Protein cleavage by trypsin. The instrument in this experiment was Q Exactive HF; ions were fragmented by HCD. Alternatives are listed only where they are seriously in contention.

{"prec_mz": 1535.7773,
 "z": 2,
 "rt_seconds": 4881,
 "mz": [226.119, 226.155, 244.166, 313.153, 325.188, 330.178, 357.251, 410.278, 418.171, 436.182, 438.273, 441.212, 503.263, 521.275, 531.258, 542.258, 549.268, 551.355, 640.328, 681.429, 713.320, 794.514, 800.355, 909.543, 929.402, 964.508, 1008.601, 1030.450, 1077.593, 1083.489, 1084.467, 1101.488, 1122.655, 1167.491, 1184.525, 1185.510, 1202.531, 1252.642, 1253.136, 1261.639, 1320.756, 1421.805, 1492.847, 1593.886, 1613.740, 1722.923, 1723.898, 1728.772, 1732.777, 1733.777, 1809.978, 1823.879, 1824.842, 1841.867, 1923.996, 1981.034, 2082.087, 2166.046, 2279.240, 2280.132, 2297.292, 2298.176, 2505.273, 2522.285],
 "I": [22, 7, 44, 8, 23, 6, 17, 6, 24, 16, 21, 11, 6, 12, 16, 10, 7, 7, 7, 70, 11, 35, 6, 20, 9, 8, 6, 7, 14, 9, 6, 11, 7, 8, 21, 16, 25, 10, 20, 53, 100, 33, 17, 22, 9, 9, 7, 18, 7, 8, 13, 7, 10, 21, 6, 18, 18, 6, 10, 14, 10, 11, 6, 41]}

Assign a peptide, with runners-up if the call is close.
- FSNSIPQSQTGNSETATPTNVDLPQVIPK (almost certain, 99%)

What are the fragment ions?
- 226.119: internal PQ
- 226.155: y2-H2O
- 244.166: y2
- 313.153: internal PQS
- 325.188: internal PQV
- 357.251: y3
- 418.171: b4-H2O
- 436.182: b4
- 438.273: internal LPQV
- 441.212: internal PQSQ
- 521.275: a5
- 531.258: b5-H2O
- 542.258: internal PQSQT
- 549.268: b5
- 640.328: internal PTNVDL
- 681.429: y6
- 794.514: y7
- 909.543: y8
- 1008.601: y9
- 1122.655: y10
- 1252.642: y24-H2O(2+)
- 1253.136: y24-NH3(2+)
- 1261.639: y24(2+)
- 1320.756: y12
- 1421.805: y13
- 1492.847: y14
- 1593.886: y15
- 1722.923: y16
- 1732.777: b17-H2O
- 1733.777: b17-NH3
- 1809.978: y17
- 1923.996: y18
- 1981.034: y19
- 2082.087: y20
- 2280.132: y22-NH3
- 2505.273: y24-NH3
- 2522.285: y24

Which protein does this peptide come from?
28S rRNA (cytosine(4447)-C(5))-methyltransferase (NOP2, P46087), residues 587 to 615.

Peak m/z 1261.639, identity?
m/z 1261.639 is labelled y24(2+), which refers to the last 24 residues (PQSQTGNSETATPTNVDLPQVIPK), charge 2+.

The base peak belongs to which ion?
m/z 1320.756 is identified as y12, representing the last 12 residues (PTNVDLPQVIPK), charge 1+.

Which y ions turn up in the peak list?
y2, y3, y6, y7, y8, y9, y10, y12, y13, y14, y15, y16, y17, y18, y19, y20 and y24.